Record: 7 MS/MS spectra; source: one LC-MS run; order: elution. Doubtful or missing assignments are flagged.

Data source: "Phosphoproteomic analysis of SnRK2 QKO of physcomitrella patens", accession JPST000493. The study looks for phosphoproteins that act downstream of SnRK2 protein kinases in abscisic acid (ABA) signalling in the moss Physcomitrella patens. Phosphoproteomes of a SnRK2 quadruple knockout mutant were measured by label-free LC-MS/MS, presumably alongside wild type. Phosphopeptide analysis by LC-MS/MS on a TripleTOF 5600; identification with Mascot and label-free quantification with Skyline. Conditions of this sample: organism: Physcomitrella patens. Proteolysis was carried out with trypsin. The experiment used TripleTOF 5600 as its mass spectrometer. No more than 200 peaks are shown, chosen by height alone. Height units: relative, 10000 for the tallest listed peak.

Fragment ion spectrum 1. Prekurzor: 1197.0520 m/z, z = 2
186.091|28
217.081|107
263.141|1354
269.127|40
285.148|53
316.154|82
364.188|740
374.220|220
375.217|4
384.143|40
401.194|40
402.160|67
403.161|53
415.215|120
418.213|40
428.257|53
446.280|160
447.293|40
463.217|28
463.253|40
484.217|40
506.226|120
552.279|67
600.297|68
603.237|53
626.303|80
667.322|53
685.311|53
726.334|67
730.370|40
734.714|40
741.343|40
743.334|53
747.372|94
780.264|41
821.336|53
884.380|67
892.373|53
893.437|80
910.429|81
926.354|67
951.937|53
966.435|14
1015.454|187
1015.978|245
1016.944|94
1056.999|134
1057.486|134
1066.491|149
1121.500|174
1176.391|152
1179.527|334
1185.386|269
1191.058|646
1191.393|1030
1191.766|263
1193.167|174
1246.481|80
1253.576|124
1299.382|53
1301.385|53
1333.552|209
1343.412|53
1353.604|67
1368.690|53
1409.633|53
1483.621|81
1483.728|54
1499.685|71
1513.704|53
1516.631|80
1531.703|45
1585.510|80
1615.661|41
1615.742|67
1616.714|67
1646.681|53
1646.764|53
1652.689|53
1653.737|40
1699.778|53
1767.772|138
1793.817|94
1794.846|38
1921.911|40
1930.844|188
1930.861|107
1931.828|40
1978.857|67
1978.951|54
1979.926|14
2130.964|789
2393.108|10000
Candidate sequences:
1. SEVVGQFYDDLRNEDYVTPF	strong, 90%
Assignments: {"263.141": "y2 +PF", "364.188": "y3 +T", "463.253": "y4 +V", "741.343": "y6 +DY", "1646.764": "y13", "1793.817": "y14 +F", "1978.857": "y16 +GQ", "217.081": "b2 +SE", "316.154": "b3 +V", "415.215": "b4 +V", "600.297": "b6 +GQ", "747.372": "b7 +F", "910.429": "b8 +Y", "1253.576": "b11 +DDL", "1767.772": "b15", "884.380": "b15 2+", "1930.844": "b16 +Y", "1015.454": "b17 2+ +V", "2130.964": "b18 +T", "966.435": "y8-H2O", "1056.999": "b18-H2O 2+", "1057.486": "b18-NH3 2+"}

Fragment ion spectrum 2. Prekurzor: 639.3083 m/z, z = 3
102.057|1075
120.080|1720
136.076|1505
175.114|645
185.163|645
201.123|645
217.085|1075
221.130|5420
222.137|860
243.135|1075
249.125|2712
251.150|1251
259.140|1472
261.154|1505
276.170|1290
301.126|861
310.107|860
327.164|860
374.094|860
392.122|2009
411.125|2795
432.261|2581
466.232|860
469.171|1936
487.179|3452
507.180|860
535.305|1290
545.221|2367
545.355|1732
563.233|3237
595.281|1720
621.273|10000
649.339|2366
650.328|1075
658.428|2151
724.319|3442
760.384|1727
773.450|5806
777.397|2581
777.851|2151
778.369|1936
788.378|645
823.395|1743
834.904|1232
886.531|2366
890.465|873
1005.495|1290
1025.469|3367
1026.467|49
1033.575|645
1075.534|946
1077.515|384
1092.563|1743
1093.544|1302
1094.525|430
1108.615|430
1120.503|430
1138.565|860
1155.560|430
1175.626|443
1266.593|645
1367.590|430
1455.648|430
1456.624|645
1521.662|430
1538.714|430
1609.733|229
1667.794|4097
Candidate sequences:
1. HLSQEEVSDLQNNVFR picked at isotope +1	very weak, 25%
2. HLSQEEVSDLQN[Deamidated]NVFR	very weak, 15%
3. HLSQEEVSDLQ[Deamidated]NNVFR	very weak, 10%
Assignments (top candidate): {"535.305": "y4", "649.339": "y5 +N", "777.397": "y6 +Q", "890.465": "y7 +L", "1005.495": "y8 +D", "1092.563": "y9 +S", "251.150": "b2 +HL", "466.232": "b4 +SQ", "595.281": "b5 +E", "724.319": "b6 +E", "823.395": "b7 +V", "1025.469": "b9 +SD", "1266.593": "b11 +LQ", "760.384": "y6-NH3", "1075.534": "y9-NH3", "1120.503": "b10-H2O", "788.378": "b14-H2O 2+", "120.080": "immonium F", "1026.467": "b9 M+1"}

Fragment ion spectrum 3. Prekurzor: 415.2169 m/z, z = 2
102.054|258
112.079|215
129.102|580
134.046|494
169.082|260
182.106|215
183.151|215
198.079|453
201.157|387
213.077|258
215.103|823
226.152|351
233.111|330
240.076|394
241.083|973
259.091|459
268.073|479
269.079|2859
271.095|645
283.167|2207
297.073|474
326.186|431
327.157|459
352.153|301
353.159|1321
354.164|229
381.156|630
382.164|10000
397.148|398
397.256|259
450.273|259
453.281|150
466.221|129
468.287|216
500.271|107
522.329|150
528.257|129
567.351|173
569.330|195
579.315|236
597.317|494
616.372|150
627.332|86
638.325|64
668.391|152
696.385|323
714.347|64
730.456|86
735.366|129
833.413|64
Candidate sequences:
1. PKIEEVD	moderate, 70%
Assignments: {"134.046": "y1 +D", "233.111": "y2 +V", "226.152": "b2 +PK", "597.317": "b5 +IEE", "696.385": "b6 +V", "215.103": "y2-H2O", "714.347": "y6-H2O", "450.273": "b4-H2O", "579.315": "b5-H2O", "668.391": "a6", "102.054": "immonium E"}

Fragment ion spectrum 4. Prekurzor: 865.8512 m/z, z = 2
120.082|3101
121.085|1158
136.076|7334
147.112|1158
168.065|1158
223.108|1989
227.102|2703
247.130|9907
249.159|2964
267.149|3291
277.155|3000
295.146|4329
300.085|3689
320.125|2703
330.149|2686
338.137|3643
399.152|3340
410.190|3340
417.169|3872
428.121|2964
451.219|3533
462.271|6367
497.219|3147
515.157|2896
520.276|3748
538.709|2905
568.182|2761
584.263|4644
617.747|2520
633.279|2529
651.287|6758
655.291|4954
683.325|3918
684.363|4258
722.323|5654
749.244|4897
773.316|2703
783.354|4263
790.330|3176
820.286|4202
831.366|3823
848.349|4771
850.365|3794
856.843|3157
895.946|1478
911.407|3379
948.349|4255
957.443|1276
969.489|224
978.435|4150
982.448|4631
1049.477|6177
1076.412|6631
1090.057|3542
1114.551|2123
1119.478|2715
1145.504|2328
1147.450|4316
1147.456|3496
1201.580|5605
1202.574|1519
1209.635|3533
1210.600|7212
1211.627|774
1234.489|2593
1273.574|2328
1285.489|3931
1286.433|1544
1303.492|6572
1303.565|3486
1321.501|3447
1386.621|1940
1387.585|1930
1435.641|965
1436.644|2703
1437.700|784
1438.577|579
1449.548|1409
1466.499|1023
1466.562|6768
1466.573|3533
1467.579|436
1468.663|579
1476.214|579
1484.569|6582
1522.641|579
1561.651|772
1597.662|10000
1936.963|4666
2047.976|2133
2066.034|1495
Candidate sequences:
1. S[Phospho]PYSAYAQQASSYLD	moderate, 80%
2. SPY[Phospho]SAYAQQASSYLD	very weak, 20%
Assignments (top candidate): {"247.130": "y2 +LD", "410.190": "y3 +Y", "497.219": "y4 +S", "584.263": "y5 +S", "655.291": "y6 +A", "783.354": "y7 +Q", "911.407": "y8 +Q", "982.448": "y9 +A", "1145.504": "y10 +Y", "1303.565": "y12 +SA", "428.121": "b3 +S[Phospho]PY", "515.157": "b4 +S", "749.244": "b6 +AY", "820.286": "b7 +A", "948.349": "b8 +Q", "1076.412": "b9 +Q", "1147.450": "b10 +A", "1234.489": "b11 +S", "1321.501": "b12 +S", "1484.569": "b13 +Y", "1597.662": "b14 +L", "330.149": "b3-H3PO4", "417.169": "b4-H3PO4", "568.182": "b5-H2O", "651.287": "b6-H3PO4", "722.323": "b7-H3PO4", "850.365": "b8-H3PO4", "978.435": "b9-H3PO4", "1049.477": "b10-H3PO4", "1303.492": "b12-H2O", "1386.621": "b13-H3PO4", "1466.562": "b13-H2O", "856.843": "prec-H2O 2+", "249.159": "internal YL-CO", "277.155": "internal YL", "451.219": "internal SSYL", "136.076": "immonium Y"}

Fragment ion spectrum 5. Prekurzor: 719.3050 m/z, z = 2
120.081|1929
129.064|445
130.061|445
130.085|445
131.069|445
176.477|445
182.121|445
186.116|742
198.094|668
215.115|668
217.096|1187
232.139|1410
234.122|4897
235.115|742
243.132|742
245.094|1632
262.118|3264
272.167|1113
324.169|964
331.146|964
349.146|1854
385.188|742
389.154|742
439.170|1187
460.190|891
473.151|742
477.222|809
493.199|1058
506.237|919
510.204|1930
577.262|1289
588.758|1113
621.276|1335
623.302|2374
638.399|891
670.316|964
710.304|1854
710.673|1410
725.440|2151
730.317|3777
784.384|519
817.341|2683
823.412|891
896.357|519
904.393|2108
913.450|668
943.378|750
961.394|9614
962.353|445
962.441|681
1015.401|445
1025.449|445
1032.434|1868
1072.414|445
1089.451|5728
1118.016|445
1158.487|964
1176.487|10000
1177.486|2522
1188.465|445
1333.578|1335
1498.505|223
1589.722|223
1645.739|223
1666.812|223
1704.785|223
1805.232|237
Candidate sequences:
1. NFSGAGSSGYYDGR	very strong, 99%
Assignments: {"232.139": "y2 +GR", "730.317": "y6", "817.341": "y7 +S", "904.393": "y8 +S", "961.394": "y9 +G", "1032.434": "y10 +A", "1089.451": "y11 +G", "1176.487": "y12 +S", "588.758": "y12 2+", "262.118": "b2 +NF", "349.146": "b3 +S", "215.115": "y2-NH3", "493.199": "y4-NH3", "943.378": "y9-H2O", "1015.401": "y10-NH3", "1072.414": "y11-NH3", "1158.487": "y12-H2O", "245.094": "b2-NH3", "331.146": "b3-H2O", "460.190": "b5-NH3", "1188.465": "b12-H2O", "234.122": "a2", "710.304": "prec-H2O 2+", "129.064": "internal GA", "120.081": "immonium F", "1177.486": "y12 M+1"}

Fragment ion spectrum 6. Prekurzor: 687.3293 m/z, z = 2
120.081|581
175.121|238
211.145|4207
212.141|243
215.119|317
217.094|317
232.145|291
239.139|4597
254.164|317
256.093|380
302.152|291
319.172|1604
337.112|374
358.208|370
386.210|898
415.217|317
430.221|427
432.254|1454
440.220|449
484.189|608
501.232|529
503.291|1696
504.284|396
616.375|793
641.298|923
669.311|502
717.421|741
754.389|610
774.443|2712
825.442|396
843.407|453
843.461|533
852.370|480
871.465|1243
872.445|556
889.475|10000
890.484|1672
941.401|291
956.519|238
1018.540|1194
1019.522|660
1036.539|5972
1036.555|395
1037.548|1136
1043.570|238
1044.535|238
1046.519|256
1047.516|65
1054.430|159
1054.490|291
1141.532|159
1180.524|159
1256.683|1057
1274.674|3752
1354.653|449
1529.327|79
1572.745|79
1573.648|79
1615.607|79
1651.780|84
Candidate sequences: unidentified

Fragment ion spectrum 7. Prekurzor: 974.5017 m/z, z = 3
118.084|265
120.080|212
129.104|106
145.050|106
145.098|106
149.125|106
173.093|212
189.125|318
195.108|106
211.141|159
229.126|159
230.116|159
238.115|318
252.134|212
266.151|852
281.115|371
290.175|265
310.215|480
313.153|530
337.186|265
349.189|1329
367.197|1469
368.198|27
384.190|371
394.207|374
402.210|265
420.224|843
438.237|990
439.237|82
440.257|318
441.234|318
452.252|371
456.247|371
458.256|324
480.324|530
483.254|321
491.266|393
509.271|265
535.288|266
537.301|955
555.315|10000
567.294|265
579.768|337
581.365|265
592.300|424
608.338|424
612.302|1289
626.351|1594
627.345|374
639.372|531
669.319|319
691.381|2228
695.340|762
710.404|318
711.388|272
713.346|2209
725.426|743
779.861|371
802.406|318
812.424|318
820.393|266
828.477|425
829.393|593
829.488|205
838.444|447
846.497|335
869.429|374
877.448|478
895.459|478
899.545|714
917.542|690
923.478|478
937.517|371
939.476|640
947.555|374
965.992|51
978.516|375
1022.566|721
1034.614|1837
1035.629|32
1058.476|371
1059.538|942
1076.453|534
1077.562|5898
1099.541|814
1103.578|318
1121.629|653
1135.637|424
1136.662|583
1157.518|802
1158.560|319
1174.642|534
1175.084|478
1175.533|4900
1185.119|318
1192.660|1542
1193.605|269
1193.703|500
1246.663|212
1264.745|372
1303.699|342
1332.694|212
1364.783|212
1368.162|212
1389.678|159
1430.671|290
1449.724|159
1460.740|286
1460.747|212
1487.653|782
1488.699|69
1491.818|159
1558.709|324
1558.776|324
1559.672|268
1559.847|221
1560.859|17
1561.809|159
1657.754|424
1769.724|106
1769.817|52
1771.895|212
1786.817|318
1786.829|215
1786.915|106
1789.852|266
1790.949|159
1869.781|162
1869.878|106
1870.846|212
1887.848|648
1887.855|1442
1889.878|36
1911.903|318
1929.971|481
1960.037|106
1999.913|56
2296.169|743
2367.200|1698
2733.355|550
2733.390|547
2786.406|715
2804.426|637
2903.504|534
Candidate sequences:
1. VASPPT[Phospho]GVGETVPSAGAVETPIVVAPPATAV	weak, 55%
2. VAS[Phospho]PPTGVGETVPSAGAVETPIVVAPPATAV	very weak, 25%
3. VASPPTGVGET[Phospho]VPSAGAVETPIVVAPPATAV	very weak, 15%
Assignments (top candidate): {"118.084": "y1 +V", "189.125": "y2 +A", "290.175": "y3 +T", "458.256": "y5 +PA", "555.315": "y6 +P", "626.351": "y7 +A", "725.426": "y8 +V", "1034.614": "y11 +PIV", "1491.818": "y16", "452.252": "b5", "1076.453": "b11", "1175.533": "b12 +V", "1430.671": "b15 +PSA", "1487.653": "b16 +G", "1558.709": "b17 +A", "1657.754": "b18 +V", "1786.817": "b19 +E", "1887.855": "b20 +T", "2296.169": "b24", "2367.200": "b25 +A", "2733.390": "b29", "2804.426": "b30 +A", "440.257": "y5-H2O", "537.301": "y6-H2O", "608.338": "y7-H2O", "337.186": "b4-H2O", "535.288": "b6-H3PO4", "592.300": "b7-H3PO4", "691.381": "b8-H3PO4", "877.448": "b10-H3PO4", "1058.476": "b11-H2O", "1077.562": "b12-H3PO4", "1157.518": "b12-H2O", "1332.694": "b15-H3PO4", "1389.678": "b16-H3PO4", "1460.740": "b17-H3PO4", "1869.878": "b20-H2O", "2786.406": "b30-H2O", "145.098": "internal AT-CO", "173.093": "internal AT", "266.151": "internal APP", "310.215": "internal PIV", "313.153": "internal PSAG", "367.197": "internal PPAT", "384.190": "internal PSAGA", "438.237": "internal PPATA", "441.234": "internal ETPI", "483.254": "internal PSAGAV", "368.198": "internal PPAT M+1", "439.237": "internal PPATA M+1"}